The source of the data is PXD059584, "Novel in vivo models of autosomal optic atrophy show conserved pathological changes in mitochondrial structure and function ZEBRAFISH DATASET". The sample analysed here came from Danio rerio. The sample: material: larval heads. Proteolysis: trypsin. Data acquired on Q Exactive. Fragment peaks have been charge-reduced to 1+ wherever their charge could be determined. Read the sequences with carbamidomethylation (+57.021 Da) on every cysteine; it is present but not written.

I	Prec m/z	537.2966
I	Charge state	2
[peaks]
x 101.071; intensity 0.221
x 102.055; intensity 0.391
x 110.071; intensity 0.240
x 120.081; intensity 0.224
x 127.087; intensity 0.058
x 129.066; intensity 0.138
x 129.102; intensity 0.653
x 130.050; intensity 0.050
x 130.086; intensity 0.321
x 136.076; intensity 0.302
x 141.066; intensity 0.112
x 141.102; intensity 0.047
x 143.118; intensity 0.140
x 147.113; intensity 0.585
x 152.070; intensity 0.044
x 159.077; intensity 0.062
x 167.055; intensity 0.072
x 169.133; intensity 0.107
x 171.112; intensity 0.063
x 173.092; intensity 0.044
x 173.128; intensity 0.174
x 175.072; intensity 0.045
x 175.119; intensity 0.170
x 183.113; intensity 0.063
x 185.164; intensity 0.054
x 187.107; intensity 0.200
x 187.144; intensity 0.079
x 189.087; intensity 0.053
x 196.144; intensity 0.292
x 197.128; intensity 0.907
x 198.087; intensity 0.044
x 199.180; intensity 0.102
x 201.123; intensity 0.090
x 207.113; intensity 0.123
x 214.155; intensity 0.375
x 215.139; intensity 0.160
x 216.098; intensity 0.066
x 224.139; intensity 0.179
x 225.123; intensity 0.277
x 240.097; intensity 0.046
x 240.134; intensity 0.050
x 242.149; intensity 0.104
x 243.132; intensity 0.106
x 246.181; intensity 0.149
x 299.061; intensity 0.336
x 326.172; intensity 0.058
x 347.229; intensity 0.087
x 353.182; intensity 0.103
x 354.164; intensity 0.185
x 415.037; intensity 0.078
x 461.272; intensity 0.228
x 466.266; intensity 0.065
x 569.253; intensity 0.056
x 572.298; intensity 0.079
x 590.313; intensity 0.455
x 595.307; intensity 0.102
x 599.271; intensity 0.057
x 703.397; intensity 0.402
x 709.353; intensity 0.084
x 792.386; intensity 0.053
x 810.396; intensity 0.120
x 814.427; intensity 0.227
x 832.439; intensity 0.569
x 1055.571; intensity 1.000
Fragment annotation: 147.113 [y1 +K], 246.181 [y2 +V], 347.229 [y3 +T], 461.272 [y4 +N], 590.313 [y5 +E], 703.397 [y6 +L], 832.439 [y7 +E], 242.149 [b2 +QL], 129.102 [y1-H2O], 130.086 [y1-NH3], 572.298 [y5-H2O], 814.427 [y7-H2O], 224.139 [b2-H2O], 225.123 [b2-NH3], 353.182 [b3-H2O], 354.164 [b3-NH3], 466.266 [b4-H2O], 595.307 [b5-H2O], 709.353 [b6-H2O], 810.396 [b7-H2O], 101.071 [a1], 214.155 [a2], 173.128 [internal TV-CO], 183.113 [internal TV-H2O], 198.087 [internal NT-H2O], 201.123 [internal TV], 215.139 [internal LE-CO], 216.098 [internal NT], 243.132 [internal LE], 102.055 [E immonium]
Likeliest peptide: QLELENTVK (prob. 0.99)
PTMs: none
Elemental formula: C46H80N12O17
Monoisotopic mass: 1072.5764 Da
Mass error: +2.1 ppm
Explained intensity: 55%
Bond coverage: 7 of 8
From protein: Caveolae-associated protein 4b (cavin4b, Q5PQY9)
Protein positions: 44-52
Species: Danio rerio
Precursor neutral mass: 1072.579 Da
Stretches of unproven order: Q1-L2